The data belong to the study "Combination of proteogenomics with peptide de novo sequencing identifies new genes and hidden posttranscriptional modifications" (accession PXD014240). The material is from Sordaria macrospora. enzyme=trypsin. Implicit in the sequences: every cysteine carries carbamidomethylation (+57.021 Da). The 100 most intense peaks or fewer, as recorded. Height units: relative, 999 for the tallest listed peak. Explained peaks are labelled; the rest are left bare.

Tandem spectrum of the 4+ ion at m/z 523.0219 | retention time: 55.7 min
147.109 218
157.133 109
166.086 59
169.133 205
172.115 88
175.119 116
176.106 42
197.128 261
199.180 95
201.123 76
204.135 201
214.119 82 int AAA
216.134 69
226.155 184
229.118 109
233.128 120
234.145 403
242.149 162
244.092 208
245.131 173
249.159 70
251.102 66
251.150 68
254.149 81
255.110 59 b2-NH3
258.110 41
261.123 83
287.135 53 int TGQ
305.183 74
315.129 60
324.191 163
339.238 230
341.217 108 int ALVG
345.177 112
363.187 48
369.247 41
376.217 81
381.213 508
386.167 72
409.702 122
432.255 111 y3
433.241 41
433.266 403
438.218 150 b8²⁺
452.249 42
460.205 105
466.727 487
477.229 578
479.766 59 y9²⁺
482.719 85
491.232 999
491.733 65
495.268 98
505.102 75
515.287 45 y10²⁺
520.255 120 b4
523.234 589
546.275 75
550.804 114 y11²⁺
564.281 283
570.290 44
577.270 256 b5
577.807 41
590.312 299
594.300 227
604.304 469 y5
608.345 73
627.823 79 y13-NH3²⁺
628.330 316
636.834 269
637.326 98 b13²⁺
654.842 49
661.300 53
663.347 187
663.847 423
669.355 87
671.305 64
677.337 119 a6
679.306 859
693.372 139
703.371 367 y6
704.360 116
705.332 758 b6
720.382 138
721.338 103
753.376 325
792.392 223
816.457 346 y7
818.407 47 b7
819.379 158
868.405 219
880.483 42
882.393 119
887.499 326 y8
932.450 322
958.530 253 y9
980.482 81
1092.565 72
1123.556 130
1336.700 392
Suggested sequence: DRFTGQLGNAAAALVGDREK
Probability correct: 90%
PTMs: none
Chemical formula: C88H145N29O30
Monoisotopic mass: 2088.0712 Da
Precursor mass error: -6.1 ppm
Share of listed intensity explained: 22%
Cleavages seen: 13 of 19
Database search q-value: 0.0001
Order not shown by the fragments: D1-T4, G16-D17, R18-K20
Probable co-eluting peptide: MILHLKDEQLDYLNESK (4+, m/z 523.02): y2 234.145 | b2 245.131 | y3 363.187 | y4 477.229 | y5 590.312 | y6 753.376 | y7 868.405